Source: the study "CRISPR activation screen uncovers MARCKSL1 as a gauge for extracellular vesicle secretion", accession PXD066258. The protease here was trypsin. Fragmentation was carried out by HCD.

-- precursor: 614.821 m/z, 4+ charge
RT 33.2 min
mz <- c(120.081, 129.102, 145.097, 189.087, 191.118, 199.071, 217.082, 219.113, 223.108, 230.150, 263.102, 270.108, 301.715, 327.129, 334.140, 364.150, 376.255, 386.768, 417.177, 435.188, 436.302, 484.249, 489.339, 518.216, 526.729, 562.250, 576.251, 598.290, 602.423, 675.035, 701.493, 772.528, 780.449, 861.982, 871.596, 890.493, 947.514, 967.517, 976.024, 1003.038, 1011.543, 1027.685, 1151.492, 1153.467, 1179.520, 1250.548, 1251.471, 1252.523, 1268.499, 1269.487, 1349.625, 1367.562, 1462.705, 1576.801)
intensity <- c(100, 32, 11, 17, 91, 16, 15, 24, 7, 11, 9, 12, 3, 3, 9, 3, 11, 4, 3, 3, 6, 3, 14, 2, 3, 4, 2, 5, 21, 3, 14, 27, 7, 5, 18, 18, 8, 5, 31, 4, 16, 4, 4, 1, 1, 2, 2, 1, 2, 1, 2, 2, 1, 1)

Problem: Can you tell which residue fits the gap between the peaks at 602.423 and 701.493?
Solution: The gap amounts to 99.070; the matching residue is valine (V) at residue mass 99.068.

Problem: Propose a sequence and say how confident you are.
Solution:
1) AFDTAGNGYC[+57.0215]RSEGVVAVLLTKK, very strong

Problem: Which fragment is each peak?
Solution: Imm-F (120.081) | y1-18 (129.102) | int DT-28 (189.087) | a2 (191.118) | int DT-18 (199.071) | int DT (217.082) | b2 (219.113) | int TK (230.150) | int FD (263.102) | y5^2 (301.715) | b3 (334.140) | int FDT (364.150) | y3 (376.255) | y7^2 (386.768) | b4-18 (417.177) | b4 (435.188) | y8^2 (436.302) | y4 (489.339) | y5 (602.423) | y6 (701.493) | y7 (772.528) | y14^2 (780.449) | y15^2 (861.982) | y8 (871.596) | y16^2 (890.493) | y17^2 (947.514) | y18-17^2 (967.517) | y18^2 (976.024) | y19-17^2 (1003.038) | y19^2 (1011.543) | y10 (1027.685)

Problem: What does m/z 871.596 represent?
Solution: m/z 871.596 is y8: the last 8 residues (VAVLLTKK), charge 1+.

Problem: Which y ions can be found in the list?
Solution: y3, y4, y5, y6, y7, y8, y10, y14, y15, y16, y17, y18 and y19.

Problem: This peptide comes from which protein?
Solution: Fatty acid synthase (FASN, P49327), residues 214 to 236.

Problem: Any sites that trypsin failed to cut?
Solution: Yes, 2; the enzyme did not cut after R11 and K22.